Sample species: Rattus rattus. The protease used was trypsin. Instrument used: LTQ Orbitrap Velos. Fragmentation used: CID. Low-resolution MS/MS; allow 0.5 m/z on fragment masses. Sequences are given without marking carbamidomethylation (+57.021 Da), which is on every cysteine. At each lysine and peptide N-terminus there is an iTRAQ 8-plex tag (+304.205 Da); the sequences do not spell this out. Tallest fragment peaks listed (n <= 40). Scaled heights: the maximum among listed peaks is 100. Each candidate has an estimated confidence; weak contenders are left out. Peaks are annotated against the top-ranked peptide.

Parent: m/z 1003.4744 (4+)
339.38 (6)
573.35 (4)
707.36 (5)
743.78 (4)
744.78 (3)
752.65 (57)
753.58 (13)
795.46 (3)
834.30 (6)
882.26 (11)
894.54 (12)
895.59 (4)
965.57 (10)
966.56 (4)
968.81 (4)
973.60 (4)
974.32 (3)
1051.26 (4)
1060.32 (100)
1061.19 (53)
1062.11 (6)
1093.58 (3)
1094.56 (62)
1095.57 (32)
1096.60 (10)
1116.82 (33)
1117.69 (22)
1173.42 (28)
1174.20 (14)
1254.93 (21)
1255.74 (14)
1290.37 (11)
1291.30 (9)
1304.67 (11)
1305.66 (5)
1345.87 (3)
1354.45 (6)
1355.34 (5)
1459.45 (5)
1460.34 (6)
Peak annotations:
- y14^2+, 882.26
- y18^2+, 1060.32
- y18^3+, 707.36
- y19^2+, 1116.82
- y20^2+, 1173.42
- y21^2+, 1254.93
- y22^2+, 1290.37
- y23^2+, 1354.45
- y25^2+, 1459.45
- b4, 795.46
- b5, 894.54
- b6, 965.57
- b7, 1094.56
- b9, 1304.67
- b11^2+, 752.65
- y18-18^2+, 1051.26
- b5 isotope, 895.59
- b6 isotope, 966.56
- b7 isotope, 1095.57
- b9 isotope, 1305.66
Interpretation: NSECVAEPIQAYIIPSGDAHQSEYIAPCDCRR
Certainty: 90%
Modified residues: only the fixed ones
Calculated monoisotopic mass: 4009.8664 Da
Mass error: +0.5 ppm
Explained intensity: 69%
Bonds covered: 11 of 31
Protein: Xaa-Pro aminopeptidase 1 (Xpnpep1, O54975)
Residues: 19-50
Precursor neutral mass: 4009.868 Da